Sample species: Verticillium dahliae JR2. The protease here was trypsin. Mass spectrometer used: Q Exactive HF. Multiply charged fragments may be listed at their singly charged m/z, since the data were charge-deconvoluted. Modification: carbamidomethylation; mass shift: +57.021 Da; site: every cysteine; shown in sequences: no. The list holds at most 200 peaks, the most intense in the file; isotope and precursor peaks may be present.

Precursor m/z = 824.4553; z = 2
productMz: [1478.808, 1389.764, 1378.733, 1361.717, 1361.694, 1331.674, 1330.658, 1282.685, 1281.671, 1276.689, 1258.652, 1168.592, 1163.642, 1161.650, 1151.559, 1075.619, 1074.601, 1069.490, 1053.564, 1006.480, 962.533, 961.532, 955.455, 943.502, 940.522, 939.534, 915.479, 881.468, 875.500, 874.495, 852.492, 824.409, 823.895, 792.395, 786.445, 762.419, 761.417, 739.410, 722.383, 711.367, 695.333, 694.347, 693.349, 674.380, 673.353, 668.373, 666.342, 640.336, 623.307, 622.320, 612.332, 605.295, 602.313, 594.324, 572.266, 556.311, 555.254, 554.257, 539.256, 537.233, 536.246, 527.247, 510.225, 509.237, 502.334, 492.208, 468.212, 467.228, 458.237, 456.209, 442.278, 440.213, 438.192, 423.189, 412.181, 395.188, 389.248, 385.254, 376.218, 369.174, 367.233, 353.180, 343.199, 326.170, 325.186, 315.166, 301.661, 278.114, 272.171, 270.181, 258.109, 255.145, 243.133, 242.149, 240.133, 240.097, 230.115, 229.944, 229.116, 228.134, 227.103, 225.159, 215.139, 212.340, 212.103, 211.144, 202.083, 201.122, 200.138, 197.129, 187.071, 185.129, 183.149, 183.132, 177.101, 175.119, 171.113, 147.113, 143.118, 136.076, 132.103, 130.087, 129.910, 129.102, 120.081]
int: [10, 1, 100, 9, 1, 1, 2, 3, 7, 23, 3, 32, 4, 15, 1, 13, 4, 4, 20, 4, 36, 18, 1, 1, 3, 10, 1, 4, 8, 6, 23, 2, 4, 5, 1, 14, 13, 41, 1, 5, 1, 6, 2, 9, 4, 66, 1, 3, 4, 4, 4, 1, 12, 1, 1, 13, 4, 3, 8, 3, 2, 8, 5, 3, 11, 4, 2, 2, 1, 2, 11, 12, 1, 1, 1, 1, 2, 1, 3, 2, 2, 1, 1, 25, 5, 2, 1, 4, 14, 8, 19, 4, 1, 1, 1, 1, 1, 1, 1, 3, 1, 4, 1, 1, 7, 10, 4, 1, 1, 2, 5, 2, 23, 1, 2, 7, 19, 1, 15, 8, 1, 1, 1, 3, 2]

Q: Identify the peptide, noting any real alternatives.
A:
* GIVPLDNSLAPEGLPR (prob. 99%)

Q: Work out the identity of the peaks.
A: 143.118 = a2 | 171.113 = b2 | 175.119 = y1 | 183.149 = int PL-CO | 185.129 = int LA | 187.071 = int EG | 197.129 = int VP | 201.122 = int SL | 202.083 = int NS | 211.144 = int PL | 227.103 = int PE | 229.116 = int LD | 255.145 = y2-NH3 | 270.181 = b3 | 272.171 = y2 | 315.166 = int NSL | 326.170 = int PLD | 367.233 = b4 | 385.254 = y3 | 440.213 = int PLDN | 442.278 = y4 | 527.247 = int PLDNS | 668.373 = y6 | 722.383 = y7-NH3 | 739.410 = y7 | 852.492 = y8 | 939.534 = y9 | 962.533 = b10-H2O | 1053.564 = y10 | 1151.559 = y11-NH3 | 1168.592 = y11 | 1281.671 = y12 | 1282.685 = y12 13C | 1361.717 = y13-NH3 | 1378.733 = y13